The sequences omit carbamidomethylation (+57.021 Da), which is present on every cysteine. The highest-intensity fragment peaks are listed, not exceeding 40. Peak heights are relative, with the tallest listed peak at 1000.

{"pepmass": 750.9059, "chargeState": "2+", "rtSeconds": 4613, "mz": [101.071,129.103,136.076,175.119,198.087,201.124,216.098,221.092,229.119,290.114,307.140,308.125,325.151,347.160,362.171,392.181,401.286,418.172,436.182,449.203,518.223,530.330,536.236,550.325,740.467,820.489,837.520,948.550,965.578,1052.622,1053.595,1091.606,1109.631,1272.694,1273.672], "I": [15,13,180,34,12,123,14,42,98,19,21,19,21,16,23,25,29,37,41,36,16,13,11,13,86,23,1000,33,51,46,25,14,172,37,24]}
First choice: DIYGSQPPLELIR
How sure: 99%
Calculated monoisotopic mass: 1499.7984 Da; Matched intensity: 90%; Cleavages seen: 9 of 12; Measured neutral mass: 1499.797 Da; Stretches of unproven order: D1-I2, P8-L9
Ions assigned: 101.07: imm Q; 136.08: imm Y; 175.12: y1; 198.09: int. SQ-H2O; 201.12: a2; 216.10: int. SQ; 221.09: int. YG; 229.12: b2; 290.11: int. YGS-H2O; 308.13: int. YGS; 392.18: b3; 401.29: y3; 436.18: int. YGSQ; 449.20: b4; 518.22: b5-H2O; 530.33: y4; 536.24: b5; 550.33: int. PPLEL; 740.47: y6; 820.49: y7-NH3; 837.52: y7; 948.55: y8-NH3; 965.58: y8; 1109.63: y10; 1272.69: y11

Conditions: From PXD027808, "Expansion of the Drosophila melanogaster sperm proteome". The biological material was derived from Drosophila melanogaster. The sample: strain: w1118; material: sperm from seminal vesicles; time: 7 days old; medium: cornmeal medium. The protease used was trypsin. Data were collected on Q Exactive.